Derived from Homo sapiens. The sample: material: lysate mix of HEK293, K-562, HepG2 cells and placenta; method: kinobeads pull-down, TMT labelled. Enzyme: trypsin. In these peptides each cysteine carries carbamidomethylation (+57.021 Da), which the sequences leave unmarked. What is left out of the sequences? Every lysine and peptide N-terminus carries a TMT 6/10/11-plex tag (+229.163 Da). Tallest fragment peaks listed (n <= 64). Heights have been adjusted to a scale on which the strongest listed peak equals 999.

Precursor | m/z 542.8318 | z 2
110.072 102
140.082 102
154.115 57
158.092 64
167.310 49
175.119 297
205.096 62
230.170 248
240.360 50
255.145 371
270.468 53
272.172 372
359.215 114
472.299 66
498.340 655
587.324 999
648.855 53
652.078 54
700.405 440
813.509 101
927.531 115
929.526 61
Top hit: EIDLIPR
Assignment confidence: 0.99
Could also be: -
Theoretical neutral mass: 1083.6491 Da
Mass error: -0.0 ppm
Intensity explained: 81%
Bond coverage: 6 of 6
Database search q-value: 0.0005
Protein: TGF-beta receptor type-1 (TGFBR1, P36897)
Location: 74-80
Neutral mass: 1083.649 Da
Order taken from the database: none
Annotation:
110.072 102 ?
140.082 102 ?
154.115 57 ?
158.092 64 y(1)-NH3
167.310 49 ?
175.119 297 y(1)
205.096 62 ?
230.170 248 tag ion
240.360 50 ?
255.145 371 y(2)-NH3
270.468 53 ?
272.172 372 y(2)
359.215 114 b(1)
472.299 66 b(2)
498.340 655 y(4)
587.324 999 b(3)
648.855 53 ?
652.078 54 ?
700.405 440 b(4)
813.509 101 ?
927.531 115 ?
929.526 61 ?